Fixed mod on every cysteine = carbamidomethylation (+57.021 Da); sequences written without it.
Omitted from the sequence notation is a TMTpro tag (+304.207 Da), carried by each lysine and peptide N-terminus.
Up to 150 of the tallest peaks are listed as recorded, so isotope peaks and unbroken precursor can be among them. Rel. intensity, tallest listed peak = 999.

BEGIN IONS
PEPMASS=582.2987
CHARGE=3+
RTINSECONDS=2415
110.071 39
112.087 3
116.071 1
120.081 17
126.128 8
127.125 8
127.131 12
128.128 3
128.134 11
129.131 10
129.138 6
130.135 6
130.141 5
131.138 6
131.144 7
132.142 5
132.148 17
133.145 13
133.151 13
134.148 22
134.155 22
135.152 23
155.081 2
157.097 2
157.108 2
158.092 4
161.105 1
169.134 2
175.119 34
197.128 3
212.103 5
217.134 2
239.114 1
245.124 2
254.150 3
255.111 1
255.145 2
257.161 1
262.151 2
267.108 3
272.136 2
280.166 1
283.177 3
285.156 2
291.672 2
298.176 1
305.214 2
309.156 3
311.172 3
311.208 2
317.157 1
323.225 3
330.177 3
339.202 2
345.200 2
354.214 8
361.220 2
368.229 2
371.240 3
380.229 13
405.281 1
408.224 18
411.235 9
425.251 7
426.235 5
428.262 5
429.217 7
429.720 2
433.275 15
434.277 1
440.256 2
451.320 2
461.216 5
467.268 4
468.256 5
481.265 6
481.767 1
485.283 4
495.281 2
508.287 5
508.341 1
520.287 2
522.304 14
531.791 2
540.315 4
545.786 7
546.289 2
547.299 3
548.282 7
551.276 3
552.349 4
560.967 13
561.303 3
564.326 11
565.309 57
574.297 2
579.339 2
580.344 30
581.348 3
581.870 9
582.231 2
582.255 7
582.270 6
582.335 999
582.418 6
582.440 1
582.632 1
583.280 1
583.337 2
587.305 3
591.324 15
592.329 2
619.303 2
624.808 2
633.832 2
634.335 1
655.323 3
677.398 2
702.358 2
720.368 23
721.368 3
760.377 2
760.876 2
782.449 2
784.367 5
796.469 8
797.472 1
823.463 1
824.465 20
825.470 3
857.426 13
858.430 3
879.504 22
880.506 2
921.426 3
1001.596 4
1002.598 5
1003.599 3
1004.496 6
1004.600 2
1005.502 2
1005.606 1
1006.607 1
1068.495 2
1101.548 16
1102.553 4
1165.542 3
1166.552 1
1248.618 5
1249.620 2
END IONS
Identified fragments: 175.119 [y1 +R] | 262.151 [y2 +S] | 361.220 [y3 +V] | 508.287 [y4 +F] | 655.323 [y5 +M(+15.99)] | 784.367 [y6 +E] | 921.426 [y7 +H] | 461.216 [y7++] | 1068.495 [y8 +F] | 1165.542 [y9 +P] | 433.275 [b1 +Q] | 580.344 [b2 +F] | 677.398 [b3 +P] | 824.465 [b4 +F] | 481.265 [b5++ +H] | 545.786 [b6++ +E] | 619.303 [b7++ +M(+15.99)] | 157.108 [y1-H2O] | 158.092 [y1-NH3] | 245.124 [y2-NH3] | 591.324 [y5-CH4SO] | 720.368 [y6-CH4SO] | 857.426 [y7-CH4SO] | 429.217 [y7-CH4SO++] | 1004.496 [y8-CH4SO] | 1101.548 [y9-CH4SO] | 1248.618 [y10-CH4SO] | 405.281 [a1] | 552.349 [a2] | 796.469 [a4] | 560.967 [parent-CH4SO+++] | 110.071 [imm H] | 112.087 [imm R-NH3] | 120.081 [imm F] | 305.214 [whole tag] | 126.128 [reporter ion] | 127.125 [reporter ion] | 127.131 [reporter ion] | 128.128 [reporter ion] | 128.134 [reporter ion] | 129.131 [reporter ion] | 129.138 [reporter ion] | 130.135 [reporter ion] | 130.141 [reporter ion] | 131.138 [reporter ion] | 131.144 [reporter ion] | 132.142 [reporter ion] | 132.148 [reporter ion] | 133.145 [reporter ion] | 133.151 [reporter ion] | 134.148 [reporter ion] | 134.155 [reporter ion] | 135.152 [reporter ion] | 429.720 [y7-CH4SO++ isotope] | 434.277 [b1 isotope] | 481.767 [b5++ isotope] | 546.289 [b6++ isotope] | 561.303 [parent-CH4SO+++ isotope] | 581.348 [b2 isotope] | 592.329 [y5-CH4SO isotope] | 721.368 [y6-CH4SO isotope] | 797.472 [a4 isotope] | 825.470 [b4 isotope] | 858.430 [y7-CH4SO isotope] | 1005.502 [y8-CH4SO isotope] | 1102.553 [y9-CH4SO isotope] | 1166.552 [y9 isotope] | 1249.620 [y10-CH4SO isotope]
ID: QFPFHEM(+15.99)FVSR (very high, 99%)
PTMs: oxidation on M7 | Formula: C75[13C]7H118N18[15N]2O20S | Calculated monoisotopic mass: 1743.8728 Da | Error: +0.9 ppm | Share of listed intensity explained: 29% | Observed mass: 1743.874 Da | Residues whose order the peaks leave open: none

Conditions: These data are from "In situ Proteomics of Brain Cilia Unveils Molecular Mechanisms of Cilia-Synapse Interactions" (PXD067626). Sample organism: Mus musculus. The proteins underwent trypsin digestion. Fragmentation mode: HCD.